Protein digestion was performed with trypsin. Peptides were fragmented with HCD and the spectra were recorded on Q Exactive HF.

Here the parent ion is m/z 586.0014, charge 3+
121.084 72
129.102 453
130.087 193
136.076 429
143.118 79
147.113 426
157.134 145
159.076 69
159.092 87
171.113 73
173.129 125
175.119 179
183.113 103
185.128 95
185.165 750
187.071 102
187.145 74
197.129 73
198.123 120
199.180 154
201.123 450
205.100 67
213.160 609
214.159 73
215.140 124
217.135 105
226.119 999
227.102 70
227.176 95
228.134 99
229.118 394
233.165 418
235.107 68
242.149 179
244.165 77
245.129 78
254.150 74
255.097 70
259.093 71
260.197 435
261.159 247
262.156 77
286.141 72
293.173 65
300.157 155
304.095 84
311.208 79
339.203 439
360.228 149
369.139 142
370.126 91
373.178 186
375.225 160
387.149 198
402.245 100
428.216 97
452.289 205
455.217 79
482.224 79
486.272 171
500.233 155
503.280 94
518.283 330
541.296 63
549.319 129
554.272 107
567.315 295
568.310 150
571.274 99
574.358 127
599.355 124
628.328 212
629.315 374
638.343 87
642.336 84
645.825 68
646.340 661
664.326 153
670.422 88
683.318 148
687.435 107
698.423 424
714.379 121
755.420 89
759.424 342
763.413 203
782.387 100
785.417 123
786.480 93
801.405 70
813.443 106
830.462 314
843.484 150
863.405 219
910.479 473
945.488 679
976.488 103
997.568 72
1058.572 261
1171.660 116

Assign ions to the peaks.
- 129.102: y1-H2O
- 130.087: y1-NH3
- 147.113: y1
- 185.165: a2
- 213.160: b2
- 260.197: y2
- 300.157: int(LDA)
- 339.203: int(PQI)
- 360.228: b3
- 369.139: int(QE(me)D-H2O)
- 375.225: y3
- 387.149: int(QE(me)D)
- 428.216: int(DAIQ)
- 452.289: int(PQIL)
- 486.272: int(FPQI)
- 500.233: int(IQE(me)D)
- 518.283: y4
- 567.315: int(PQILD)
- 568.310: b5-NH3
- 628.328: y5-H2O
- 629.315: y5-NH3
- 646.340: y5
- 698.423: b6
- 759.424: y6
- 763.413: y13-H2O^2
- 830.462: y7
- 945.488: y8
- 997.568: b9
- 1058.572: y9
- 1171.660: y10

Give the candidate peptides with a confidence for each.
{"LVFPQILDAIQE(me)DIK": "high, 90%"}

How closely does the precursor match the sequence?
+0.3 ppm, based on a calculated m/z of 586.0012.

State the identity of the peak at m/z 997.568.
m/z 997.568 represents b9, namely the first 9 residues (LVFPQILDA), charge 1+.

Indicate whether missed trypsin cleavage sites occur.
Count: 0.